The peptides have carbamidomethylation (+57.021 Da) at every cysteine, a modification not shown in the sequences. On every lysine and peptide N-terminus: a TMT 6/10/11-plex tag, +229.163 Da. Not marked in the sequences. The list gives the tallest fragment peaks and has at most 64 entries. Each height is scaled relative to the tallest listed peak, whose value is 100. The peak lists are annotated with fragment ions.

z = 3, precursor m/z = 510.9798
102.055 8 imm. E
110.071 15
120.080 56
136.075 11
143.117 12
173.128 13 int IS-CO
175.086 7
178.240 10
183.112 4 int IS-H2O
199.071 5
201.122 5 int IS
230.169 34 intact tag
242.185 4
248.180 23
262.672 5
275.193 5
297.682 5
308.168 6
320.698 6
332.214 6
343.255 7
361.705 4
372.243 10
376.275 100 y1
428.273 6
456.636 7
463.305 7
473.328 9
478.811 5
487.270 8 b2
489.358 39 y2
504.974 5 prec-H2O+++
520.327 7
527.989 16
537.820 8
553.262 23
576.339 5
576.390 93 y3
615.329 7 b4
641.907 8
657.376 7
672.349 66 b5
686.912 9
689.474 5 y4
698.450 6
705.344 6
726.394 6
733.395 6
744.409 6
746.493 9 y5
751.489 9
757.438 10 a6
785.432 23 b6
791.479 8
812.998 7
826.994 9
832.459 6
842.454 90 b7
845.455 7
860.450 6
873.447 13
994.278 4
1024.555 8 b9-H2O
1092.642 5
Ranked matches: {"QEAGGLGISIK": 0.99}
Molecular formula: C62[13C]8H121N15[15N]2O20; Monoisotopic mass: 1529.9183 Da; Explained intensity: 56%; Bond coverage: 8 of 10; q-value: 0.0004; From protein: Syntrophin beta 2 (SNTB2, A0ABI7WBV6); Neutral mass: 1529.918 Da; Stretches of unproven order: Q1-E2, A3-G4

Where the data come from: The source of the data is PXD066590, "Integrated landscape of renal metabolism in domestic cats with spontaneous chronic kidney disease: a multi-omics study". Species: Felis catus. Conditions of this sample: material: kidney cortex. Proteolysis was carried out with trypsin. The instrument was Orbitrap Fusion Lumos.